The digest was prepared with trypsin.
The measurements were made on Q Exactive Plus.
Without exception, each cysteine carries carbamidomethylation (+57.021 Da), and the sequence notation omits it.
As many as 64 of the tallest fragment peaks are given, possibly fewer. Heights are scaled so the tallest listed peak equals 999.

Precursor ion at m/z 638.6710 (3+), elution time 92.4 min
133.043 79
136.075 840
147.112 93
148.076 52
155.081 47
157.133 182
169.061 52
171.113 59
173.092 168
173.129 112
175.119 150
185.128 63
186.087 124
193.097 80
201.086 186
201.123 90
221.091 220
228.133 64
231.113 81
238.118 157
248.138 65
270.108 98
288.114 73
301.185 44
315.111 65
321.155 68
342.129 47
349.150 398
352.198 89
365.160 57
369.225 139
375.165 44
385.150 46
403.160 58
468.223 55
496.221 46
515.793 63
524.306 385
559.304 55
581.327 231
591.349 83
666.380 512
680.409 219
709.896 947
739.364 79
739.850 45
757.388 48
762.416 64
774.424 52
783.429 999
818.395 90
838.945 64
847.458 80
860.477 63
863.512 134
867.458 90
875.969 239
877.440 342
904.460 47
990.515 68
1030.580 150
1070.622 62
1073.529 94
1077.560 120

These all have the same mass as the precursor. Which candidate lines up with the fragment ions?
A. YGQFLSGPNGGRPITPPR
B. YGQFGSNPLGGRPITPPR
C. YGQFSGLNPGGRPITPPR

C
b and y ion matches: 11 for A, 10 for B and 13 for C.

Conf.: firm, 99%
Fragment ions:
imm(Y)	136.08
int PG	155.08
int GL	171.11
y1+	175.12
int GQ	186.09
a2+	193.10
b2+	221.09
int LN	228.13
a3+	321.16
b3+	349.15
y3-NH3+	352.20
y3+	369.23
a4+	468.22
b4+	496.22
y10-NH3++	515.79
y10++	524.31
y11++	581.33
y13++	666.38
y6+	680.41
y14++	709.90
y15-H2O++	774.42
y15++	783.43
y16-NH3++	838.95
y16++	847.46
y17-NH3++	867.46
y17++	875.97
y10-NH3+	1030.58